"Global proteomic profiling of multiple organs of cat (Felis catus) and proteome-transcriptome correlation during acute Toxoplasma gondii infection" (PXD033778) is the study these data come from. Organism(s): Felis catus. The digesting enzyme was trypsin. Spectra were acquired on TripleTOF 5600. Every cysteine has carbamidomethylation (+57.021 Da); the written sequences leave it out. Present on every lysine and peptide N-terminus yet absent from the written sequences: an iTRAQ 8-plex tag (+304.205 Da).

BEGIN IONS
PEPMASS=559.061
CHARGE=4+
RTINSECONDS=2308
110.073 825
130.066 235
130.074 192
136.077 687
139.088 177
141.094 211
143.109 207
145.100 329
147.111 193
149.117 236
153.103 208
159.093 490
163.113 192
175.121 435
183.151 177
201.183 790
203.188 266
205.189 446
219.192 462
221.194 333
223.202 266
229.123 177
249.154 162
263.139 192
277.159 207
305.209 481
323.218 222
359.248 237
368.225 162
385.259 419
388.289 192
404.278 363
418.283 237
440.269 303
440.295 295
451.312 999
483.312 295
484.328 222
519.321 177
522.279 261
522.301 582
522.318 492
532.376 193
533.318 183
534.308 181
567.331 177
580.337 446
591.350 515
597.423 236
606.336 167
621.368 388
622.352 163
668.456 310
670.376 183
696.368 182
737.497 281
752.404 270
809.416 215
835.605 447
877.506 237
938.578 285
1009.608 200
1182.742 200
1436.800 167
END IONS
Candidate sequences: {"KVETDWNMVYLAR": "99%"}
Modifications: only the fixed ones; Formula: C87[13C]14H161N25[15N]2O27S; Theoretical neutral mass: 2232.2186 Da; Share of listed intensity explained: 21%; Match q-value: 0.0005; Organism: Felis catus; Residues the ladder does not order: K1-E3, T4-D5, W6-N7, Y10-A12
Interpreted peaks:
mz,ion
136.077,imm. Y
522.301,y4
591.350,b5²⁺
159.093,imm. W
305.209,whole tag
175.121,y1
621.368,y5
483.312,b3²⁺
752.404,y6